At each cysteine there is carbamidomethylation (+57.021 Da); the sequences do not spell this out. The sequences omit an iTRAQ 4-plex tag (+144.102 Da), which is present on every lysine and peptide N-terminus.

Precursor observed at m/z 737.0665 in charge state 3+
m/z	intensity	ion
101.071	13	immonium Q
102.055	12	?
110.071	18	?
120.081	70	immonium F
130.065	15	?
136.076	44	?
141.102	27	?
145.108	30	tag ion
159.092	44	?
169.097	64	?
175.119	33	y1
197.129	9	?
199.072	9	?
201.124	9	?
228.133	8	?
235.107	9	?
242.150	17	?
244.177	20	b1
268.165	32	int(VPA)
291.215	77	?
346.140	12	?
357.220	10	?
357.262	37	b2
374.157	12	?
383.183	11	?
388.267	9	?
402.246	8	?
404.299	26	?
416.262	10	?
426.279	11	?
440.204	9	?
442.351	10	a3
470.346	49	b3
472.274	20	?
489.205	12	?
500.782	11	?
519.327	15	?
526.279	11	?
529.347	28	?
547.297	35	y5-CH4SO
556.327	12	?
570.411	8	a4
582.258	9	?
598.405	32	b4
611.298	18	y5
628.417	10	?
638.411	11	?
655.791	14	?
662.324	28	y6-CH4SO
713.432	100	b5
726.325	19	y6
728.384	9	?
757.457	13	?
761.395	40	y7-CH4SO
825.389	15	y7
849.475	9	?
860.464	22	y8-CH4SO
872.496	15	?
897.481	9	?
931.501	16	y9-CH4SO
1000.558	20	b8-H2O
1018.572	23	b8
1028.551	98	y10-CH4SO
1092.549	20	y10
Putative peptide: VILQDFTGVPAVVDFAAM[Oxidation]R
ID confidence: high
Modified residues: oxidation on M18 | Molecular formula: C98[13C]3H161N24[15N]O28S | Monoisotopic mass: 2208.1735 Da | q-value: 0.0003 | Species: Mus musculus | Neutral mass: 2208.178 Da | Order not fixed by the main ion series: F6-G8, P10-V12, F15-M18

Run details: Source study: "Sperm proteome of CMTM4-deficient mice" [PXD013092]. Sample origin: Mus musculus. The sample: material: sperm; itraq mix: Cmtm4 knockout and wild type. For digestion, trypsin was used. The instrument used was Q Exactive.